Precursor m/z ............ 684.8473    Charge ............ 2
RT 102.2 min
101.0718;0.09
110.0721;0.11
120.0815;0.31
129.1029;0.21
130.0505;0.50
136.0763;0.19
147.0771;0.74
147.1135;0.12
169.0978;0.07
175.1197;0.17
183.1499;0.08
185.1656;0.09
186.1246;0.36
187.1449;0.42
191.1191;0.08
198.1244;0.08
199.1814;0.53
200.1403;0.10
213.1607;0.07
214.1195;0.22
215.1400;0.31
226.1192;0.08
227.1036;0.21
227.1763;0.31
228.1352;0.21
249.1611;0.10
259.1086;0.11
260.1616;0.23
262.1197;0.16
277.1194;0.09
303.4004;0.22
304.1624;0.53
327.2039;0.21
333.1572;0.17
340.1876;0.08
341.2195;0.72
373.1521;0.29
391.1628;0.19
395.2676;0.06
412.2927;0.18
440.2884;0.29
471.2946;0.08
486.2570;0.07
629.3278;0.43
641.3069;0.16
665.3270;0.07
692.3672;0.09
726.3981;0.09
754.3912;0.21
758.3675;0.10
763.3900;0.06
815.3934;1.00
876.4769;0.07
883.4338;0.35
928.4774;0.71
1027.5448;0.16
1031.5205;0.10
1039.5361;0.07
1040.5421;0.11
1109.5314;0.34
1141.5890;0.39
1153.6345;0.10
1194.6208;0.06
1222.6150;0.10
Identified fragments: 147.0771 y1, 130.0505 y1-NH3, 883.4338 b8, 1109.5314 b10, 120.0815 Imm-F, 260.1616 y2, 754.3912 b7, 641.3069 b6, 110.0721 Imm-H, 1222.6150 b11, 726.3981 a7, 101.0718 Imm-Q, 191.1191 a2, 340.1876 int. IEP, 486.2570 y4, 1194.6208 a11
Possible peptides:
1) FAGIDHIEPEIQ, probability 0.70

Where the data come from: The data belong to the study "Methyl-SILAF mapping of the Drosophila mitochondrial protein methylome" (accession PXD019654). This sample is of Drosophila melanogaster origin. The protein sample was treated with trypsin for digestion. The technique used to fragment the peptides was HCD.